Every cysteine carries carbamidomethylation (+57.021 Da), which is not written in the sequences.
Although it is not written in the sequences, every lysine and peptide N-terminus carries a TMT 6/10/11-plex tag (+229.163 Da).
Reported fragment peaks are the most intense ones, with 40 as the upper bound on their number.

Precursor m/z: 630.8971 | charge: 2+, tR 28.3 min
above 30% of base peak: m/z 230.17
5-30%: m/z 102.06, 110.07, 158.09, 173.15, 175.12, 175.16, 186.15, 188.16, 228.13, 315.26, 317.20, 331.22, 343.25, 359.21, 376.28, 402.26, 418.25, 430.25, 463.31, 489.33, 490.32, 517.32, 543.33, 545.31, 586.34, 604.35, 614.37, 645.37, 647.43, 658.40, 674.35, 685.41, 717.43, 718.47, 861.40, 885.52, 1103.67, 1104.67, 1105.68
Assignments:
- y1 +K, 376.28
- y2 +S, 463.31
- y4 +AL, 647.43
- y5 +A, 718.47
- b1 +E, 359.21
- b2 +A, 430.25
- b3 +I, 543.33
- b4 +A, 614.37
- b5 +A, 685.41
- b7 +LS, 885.52
- a1, 331.22
- a2, 402.26
- Imm-E, 102.06
- tag ion, 230.17
Candidates:
- EAIAALSK	99%
Theoretical neutral mass: 1259.7855 Da
Matched intensity: 52%
Cleavages seen: 7 of 7
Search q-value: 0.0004
Protein match: 26S proteasome non-ATPase regulatory subunit 5 (psmd5, F1QU35)
Observed mass: 1259.780 Da
Order taken from the database: none

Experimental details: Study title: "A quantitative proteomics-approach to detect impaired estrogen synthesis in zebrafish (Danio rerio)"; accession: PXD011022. The sample is from Danio rerio. Conditions of this sample: material: testis; time: 21 days exposure. The digesting enzyme was trypsin. MS/MS acquired on Q Exactive.